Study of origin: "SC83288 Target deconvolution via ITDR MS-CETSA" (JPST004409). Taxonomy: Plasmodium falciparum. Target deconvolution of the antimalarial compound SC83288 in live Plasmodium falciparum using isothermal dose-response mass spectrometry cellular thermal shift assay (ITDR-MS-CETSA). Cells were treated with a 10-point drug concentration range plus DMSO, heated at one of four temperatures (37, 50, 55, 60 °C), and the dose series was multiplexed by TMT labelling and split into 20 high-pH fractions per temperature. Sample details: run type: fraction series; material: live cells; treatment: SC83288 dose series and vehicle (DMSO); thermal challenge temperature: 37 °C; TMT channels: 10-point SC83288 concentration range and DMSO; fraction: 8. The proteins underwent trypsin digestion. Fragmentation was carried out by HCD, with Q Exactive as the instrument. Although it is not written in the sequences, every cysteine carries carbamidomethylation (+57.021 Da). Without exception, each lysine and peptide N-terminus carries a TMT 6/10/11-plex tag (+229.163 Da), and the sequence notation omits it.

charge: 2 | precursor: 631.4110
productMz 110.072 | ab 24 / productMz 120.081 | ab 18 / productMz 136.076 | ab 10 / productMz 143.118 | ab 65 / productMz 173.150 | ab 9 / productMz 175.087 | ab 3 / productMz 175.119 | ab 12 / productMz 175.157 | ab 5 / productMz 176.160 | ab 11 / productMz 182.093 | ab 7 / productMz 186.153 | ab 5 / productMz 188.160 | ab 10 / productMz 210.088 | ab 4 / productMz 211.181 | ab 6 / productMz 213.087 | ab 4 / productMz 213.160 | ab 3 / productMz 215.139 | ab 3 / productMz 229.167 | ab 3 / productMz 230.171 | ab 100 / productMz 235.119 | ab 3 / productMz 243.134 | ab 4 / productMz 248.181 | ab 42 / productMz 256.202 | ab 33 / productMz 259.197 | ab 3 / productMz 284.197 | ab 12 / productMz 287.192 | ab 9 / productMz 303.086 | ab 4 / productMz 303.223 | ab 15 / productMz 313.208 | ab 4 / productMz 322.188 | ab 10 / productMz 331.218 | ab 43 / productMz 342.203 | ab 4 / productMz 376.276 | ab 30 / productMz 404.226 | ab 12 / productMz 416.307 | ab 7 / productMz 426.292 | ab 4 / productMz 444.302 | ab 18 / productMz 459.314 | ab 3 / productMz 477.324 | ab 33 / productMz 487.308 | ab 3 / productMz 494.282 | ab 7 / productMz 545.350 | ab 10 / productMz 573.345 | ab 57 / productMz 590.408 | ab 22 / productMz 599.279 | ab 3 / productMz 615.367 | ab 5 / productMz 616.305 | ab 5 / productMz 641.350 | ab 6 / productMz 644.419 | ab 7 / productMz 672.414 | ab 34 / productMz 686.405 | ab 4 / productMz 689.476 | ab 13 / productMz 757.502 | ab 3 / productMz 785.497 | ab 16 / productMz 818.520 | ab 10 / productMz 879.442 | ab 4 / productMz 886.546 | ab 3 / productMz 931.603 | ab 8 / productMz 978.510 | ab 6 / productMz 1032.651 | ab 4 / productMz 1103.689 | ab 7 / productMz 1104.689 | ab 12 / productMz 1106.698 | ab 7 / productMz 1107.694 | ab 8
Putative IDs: {"TIEVITK": "99%"}
Molecular formula: C52[13C]8H106N10[15N]2O16
Monoisotopic mass: 1260.8059 Da
Precursor mass error: +1.2 ppm
Cleavages seen: 6 of 6
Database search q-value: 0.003
Species: Plasmodium falciparum
Observed mass: 1260.807 Da
Order not shown by the fragments: none
Labelled peaks: 376.276 = y1, 477.324 = y2, 590.408 = y3, 689.476 = y4, 818.520 = y5, 931.603 = y6, 331.218 = b1, 444.302 = b2, 573.345 = b3, 672.414 = b4, 785.497 = b5, 886.546 = b6, 459.314 = y2-H2O, 426.292 = b2-H2O, 303.223 = a1, 416.307 = a2, 545.350 = a3, 644.419 = a4, 757.502 = a5, 342.203 = internal IEV, 230.171 = intact tag